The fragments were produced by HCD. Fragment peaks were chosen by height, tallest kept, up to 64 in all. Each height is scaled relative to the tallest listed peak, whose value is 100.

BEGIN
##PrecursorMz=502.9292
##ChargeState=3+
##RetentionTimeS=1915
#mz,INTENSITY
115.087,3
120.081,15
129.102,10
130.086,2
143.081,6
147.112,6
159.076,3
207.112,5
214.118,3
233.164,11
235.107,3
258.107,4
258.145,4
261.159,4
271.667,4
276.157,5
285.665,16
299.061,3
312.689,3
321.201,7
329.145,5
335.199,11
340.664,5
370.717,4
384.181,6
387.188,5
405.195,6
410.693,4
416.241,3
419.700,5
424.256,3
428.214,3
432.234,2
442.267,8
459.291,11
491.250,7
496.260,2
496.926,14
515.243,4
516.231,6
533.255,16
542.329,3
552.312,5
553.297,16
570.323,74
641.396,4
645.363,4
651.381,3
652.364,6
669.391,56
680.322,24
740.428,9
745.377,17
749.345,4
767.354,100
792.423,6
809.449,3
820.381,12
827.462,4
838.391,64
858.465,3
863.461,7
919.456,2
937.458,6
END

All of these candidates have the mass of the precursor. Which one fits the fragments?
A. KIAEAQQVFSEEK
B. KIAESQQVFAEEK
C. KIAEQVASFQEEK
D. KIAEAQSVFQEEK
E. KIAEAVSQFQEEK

C
How many b and y ions does each candidate match? 5 for A, 5 for B, 19 for C, 8 for D and 8 for E.

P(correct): 99%
Assigned peaks:
* 120.081 = imm(F)
* 129.102 = y1-H2O
* 130.086 = y1-NH3
* 147.112 = y1
* 159.076 = int AS
* 207.112 = int SF-CO
* 235.107 = int SF
* 258.107 = int EQ
* 258.145 = y2-H2O
* 276.157 = y2
* 285.665 = b5 2+
* 329.145 = int AEQ
* 335.199 = b6 2+
* 340.664 = y5 2+
* 370.717 = b7 2+
* 384.181 = y6 2+
* 387.188 = y3-H2O
* 405.195 = y3
* 410.693 = y7-H2O 2+
* 419.700 = y7 2+
* 424.256 = b4-H2O
* 428.214 = int AEQV
* 442.267 = b4
* 496.926 = precursor-H2O 3+
* 515.243 = y4-H2O
* 516.231 = y4-NH3
* 533.255 = y4
* 542.329 = a5
* 552.312 = b5-H2O
* 553.297 = b5-NH3
* 570.323 = b5
* 641.396 = a6
* 651.381 = b6-H2O
* 652.364 = b6-NH3
* 669.391 = b6
* 680.322 = y5
* 740.428 = b7
* 749.345 = y6-H2O
* 767.354 = y6
* 809.449 = b8-H2O
* 820.381 = y7-H2O
* 827.462 = b8
* 838.391 = y7
* 919.456 = y8-H2O
* 937.458 = y8